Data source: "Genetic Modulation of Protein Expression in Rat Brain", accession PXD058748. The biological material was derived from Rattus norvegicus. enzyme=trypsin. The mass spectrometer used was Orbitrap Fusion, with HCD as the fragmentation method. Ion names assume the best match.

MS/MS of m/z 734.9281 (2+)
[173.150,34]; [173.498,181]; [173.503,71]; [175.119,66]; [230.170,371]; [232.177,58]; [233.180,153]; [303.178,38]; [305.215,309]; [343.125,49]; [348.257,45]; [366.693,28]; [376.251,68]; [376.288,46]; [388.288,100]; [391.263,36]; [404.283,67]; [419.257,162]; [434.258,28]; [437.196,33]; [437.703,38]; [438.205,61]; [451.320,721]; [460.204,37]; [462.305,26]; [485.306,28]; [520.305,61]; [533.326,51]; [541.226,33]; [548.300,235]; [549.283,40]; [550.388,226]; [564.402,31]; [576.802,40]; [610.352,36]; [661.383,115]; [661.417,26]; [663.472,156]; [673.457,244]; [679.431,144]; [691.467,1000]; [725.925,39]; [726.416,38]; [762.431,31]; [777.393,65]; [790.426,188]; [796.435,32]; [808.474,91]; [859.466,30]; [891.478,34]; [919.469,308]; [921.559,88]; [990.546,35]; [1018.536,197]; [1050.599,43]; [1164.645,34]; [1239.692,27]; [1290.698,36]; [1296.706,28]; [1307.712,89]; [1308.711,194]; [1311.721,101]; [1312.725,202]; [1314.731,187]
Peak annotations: y1 = 451.320, y2 = 550.388, y3 = 679.431, y4 = 808.474, y5 = 921.559, y6 = 1050.599, b1 = 419.257, b2 = 548.300, b3 = 661.383, b4 = 790.426, b5 = 919.469, b6 = 1018.536, y3-H2O = 661.417, a1 = 391.263, a2 = 520.305, a4 = 762.431, a5 = 891.478, a6 = 990.546, prec-H2O++ = 725.925, prec-NH3++ = 726.416, tag ion = 305.215
Best match: (tmtpro)-NELEEVK(tmtpro)
Est. probability: 0.98
Modified residues: a TMTpro tag on the N-terminus and a TMTpro tag on K7
Elemental formula: C52[13C]14H111N11[15N]4O21
Calculated monoisotopic mass: 1467.8430 Da
Precursor mass error: -0.9 ppm
Explained intensity: 42%
Backbone bonds with an ion: 6 of 6
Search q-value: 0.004
Precursor neutral mass: 1467.842 Da